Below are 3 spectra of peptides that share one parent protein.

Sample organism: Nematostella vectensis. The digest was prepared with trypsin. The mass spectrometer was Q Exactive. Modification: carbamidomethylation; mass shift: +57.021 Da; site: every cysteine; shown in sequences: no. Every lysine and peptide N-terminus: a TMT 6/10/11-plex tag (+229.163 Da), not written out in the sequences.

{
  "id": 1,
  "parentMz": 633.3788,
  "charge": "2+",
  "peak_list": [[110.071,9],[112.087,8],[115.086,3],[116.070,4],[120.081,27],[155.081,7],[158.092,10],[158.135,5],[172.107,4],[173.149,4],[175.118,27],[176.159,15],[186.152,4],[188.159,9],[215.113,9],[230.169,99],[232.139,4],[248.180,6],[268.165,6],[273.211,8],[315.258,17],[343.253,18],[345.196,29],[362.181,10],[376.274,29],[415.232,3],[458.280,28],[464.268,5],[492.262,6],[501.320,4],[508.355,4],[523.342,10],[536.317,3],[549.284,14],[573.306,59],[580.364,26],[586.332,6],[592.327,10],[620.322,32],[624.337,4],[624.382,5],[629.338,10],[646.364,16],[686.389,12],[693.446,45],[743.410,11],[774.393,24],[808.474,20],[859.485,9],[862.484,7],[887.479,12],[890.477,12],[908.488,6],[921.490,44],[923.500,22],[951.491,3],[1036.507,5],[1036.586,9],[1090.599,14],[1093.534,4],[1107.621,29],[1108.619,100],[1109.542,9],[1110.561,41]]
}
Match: IDDLGFK, near certain, 99%
Fragment annotation: 120.081: F immonium, 230.169: intact tag, 315.258: a1, 343.253: b1, 376.274: y1, 458.280: b2, 523.342: y2, 573.306: b3, 580.364: y3, 686.389: b4, 693.446: y4, 743.410: b5, 808.474: y5, 862.484: a6, 890.477: b6, 923.500: y6

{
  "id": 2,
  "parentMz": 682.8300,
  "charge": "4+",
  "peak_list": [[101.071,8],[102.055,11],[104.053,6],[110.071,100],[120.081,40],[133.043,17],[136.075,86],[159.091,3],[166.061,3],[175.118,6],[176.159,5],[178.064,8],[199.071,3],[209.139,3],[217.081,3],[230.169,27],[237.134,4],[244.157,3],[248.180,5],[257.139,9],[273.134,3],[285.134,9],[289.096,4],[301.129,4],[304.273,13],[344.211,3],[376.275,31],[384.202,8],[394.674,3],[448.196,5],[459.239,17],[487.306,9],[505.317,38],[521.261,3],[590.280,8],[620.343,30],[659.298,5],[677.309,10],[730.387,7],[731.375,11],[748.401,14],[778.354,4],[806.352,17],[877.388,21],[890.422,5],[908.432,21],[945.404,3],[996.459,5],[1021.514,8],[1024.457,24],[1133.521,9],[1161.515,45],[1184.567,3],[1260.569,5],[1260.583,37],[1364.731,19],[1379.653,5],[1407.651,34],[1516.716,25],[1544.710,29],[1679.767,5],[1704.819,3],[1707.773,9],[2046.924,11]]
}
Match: NDMSEAFHVFHYLCQDEK, near certain, 99%
Fragment annotation: 101.071: Q immonium, 102.055: E immonium, 104.053: M immonium, 110.071: H immonium, 120.081: F immonium, 133.043: C(cam) immonium, 136.075: Y immonium, 199.071: internal SE-H2O, 209.139: internal HV-CO, 217.081: internal SE, 230.169: intact tag, 237.134: internal HV, 244.157: y2-H2O^2, 257.139: internal FH-CO, 273.134: internal HY-CO, 285.134: internal FH, 289.096: internal CQ, 301.129: internal HY, 344.211: b1, 376.275: y1, 384.202: internal FHV, 448.196: internal FHY, 459.239: b2, 487.306: y2-H2O, 505.317: y2, 521.261: internal HVFH, 590.280: b3, 620.343: y3, 659.298: b4-H2O, 677.309: b4, 730.387: y4-H2O, 731.375: y4-NH3, 748.401: y4, 778.354: a5, 806.352: b5, 877.388: b6, 890.422: y5-H2O, 908.432: y5, 996.459: a7, 1021.514: y6, 1024.457: b7, 1133.521: a8, 1161.515: b8, 1184.567: y7, 1260.583: b9, 1379.653: a10, 1407.651: b10, 1516.716: a11, 1544.710: b11, 1679.767: a12, 1704.819: y11, 1707.773: b12

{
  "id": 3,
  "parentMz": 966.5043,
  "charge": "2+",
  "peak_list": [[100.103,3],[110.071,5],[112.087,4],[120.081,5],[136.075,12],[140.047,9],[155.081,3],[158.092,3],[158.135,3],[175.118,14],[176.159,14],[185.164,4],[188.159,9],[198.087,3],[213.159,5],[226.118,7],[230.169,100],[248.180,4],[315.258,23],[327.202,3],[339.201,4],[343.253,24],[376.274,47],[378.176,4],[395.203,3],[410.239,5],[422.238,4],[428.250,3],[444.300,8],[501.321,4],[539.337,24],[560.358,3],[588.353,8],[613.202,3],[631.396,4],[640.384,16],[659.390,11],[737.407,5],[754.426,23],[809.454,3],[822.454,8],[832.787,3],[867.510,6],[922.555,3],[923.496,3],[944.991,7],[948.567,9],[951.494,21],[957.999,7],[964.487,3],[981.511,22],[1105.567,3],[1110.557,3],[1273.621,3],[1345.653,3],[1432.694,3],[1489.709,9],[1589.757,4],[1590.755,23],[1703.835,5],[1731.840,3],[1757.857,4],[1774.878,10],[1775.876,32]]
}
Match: ITGSAYEPGALTFYGR, near certain, 99%
Fragment annotation: 112.087: R-NH3 immonium, 120.081: F immonium, 136.075: Y immonium, 158.092: y1-NH3, 175.118: y1, 226.118: internal PGA, 230.169: intact tag, 315.258: a1, 339.201: internal PGAL, 343.253: b1, 378.176: y3-NH3, 395.203: y3, 444.300: b2, 501.321: b3, 560.358: a4, 588.353: b4, 631.396: a5, 659.390: b5, 822.454: b6, 923.496: a7, 951.494: b7, 964.487: y9-NH3, 981.511: y9, 1105.567: b9, 1110.557: y10, 1273.621: y11, 1589.757: y15

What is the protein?
DED domain-containing protein (NEMVEDRAFT_v1g238813, A7RJV4).

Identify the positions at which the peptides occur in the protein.
NDMSEAFHVFHYLCQDEK (39-56), ITGSAYEPGALTFYGR (247-262), IDDLGFK (352-358).

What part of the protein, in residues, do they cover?
41 of 595 amino acid residues (7%).